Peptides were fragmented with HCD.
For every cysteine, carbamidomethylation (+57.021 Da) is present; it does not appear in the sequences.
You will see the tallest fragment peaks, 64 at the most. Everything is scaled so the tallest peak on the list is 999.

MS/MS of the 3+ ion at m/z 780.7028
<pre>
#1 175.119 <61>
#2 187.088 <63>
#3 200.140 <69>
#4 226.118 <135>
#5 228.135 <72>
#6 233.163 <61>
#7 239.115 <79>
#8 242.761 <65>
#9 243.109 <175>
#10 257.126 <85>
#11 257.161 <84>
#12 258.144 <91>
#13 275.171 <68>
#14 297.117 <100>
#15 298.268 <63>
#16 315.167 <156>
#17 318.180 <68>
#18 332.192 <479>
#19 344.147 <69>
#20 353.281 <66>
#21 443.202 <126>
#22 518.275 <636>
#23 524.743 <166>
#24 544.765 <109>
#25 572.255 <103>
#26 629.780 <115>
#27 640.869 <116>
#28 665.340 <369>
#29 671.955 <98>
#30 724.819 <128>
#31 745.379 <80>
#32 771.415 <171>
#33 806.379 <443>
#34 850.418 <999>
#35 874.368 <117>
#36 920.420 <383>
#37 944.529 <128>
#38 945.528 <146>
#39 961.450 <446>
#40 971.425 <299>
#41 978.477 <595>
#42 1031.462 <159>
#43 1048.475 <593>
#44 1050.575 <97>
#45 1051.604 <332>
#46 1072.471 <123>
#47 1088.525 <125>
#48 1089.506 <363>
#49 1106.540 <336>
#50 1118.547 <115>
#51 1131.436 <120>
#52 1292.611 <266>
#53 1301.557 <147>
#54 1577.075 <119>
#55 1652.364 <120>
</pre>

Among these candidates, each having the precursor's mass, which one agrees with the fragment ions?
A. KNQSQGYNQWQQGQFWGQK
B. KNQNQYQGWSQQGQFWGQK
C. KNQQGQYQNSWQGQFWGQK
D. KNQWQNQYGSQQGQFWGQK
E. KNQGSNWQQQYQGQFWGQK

KNQSQGYNQWQQGQFWGQK, listed as A. The b and y ion matches total 12 for A, 8 for B, 7 for C, 7 for D and 6 for E.

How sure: 0.99
Assignments:
* 226.118 = b(2)-NH3
* 243.109 = internal-NQ
* 257.126 = internal-QQ
* 257.161 = y(2)-H2O
* 258.144 = y(2)-NH3
* 275.171 = y(2)
* 315.167 = y(3)-NH3
* 332.192 = y(3)
* 443.202 = internal-QWQ
* 518.275 = y(4)
* 524.743 = b(9)++
* 665.340 = y(5)
* 806.379 = b(7)
* 850.418 = y(7)
* 920.420 = b(8)
* 961.450 = y(8)-NH3
* 978.477 = y(8)
* 1048.475 = b(9)
* 1089.506 = y(9)-NH3
* 1106.540 = y(9)
* 1292.611 = y(10)